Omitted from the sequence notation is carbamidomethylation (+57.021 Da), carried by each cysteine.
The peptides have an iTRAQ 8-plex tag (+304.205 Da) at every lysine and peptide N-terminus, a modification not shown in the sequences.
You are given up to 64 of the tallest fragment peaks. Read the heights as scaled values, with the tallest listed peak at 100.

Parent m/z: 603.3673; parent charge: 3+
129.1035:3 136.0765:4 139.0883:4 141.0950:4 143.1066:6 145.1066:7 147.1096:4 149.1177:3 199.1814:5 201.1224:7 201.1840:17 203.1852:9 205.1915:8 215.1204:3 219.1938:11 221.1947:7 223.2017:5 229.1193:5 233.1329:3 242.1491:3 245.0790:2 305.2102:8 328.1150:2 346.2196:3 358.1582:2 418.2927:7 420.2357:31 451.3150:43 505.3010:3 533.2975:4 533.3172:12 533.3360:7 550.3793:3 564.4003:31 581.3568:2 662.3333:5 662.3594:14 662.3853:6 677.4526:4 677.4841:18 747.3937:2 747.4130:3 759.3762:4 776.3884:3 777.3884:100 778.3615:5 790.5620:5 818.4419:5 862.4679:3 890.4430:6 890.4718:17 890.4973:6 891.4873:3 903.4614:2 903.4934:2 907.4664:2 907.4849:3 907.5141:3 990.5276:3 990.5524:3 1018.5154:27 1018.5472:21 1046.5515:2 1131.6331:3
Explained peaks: 777.3884 = b4; 451.3150 = y1; 564.4003 = y2; 420.2357 = b1; 1018.5472 = b6; 677.4841 = y3; 890.4718 = b5; 662.3594 = b3; 533.3172 = b2; 305.2102 = whole tag; 790.5620 = y4; 759.3762 = b4-H2O; 242.1491 = internal LQ; 1131.6331 = b7; 358.1582 = internal LED
Peptide: DLEDLQILIK (very strong)
Modified residues: only the fixed ones
Matched intensity: 56%
Bonds covered: 9 of 9
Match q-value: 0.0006
Order taken from the database: none

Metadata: Source organism: Felis catus. Experimental condition: time: 7 days post-infection. Proteolysis: trypsin. Tandem mass spectra were obtained on TripleTOF 5600.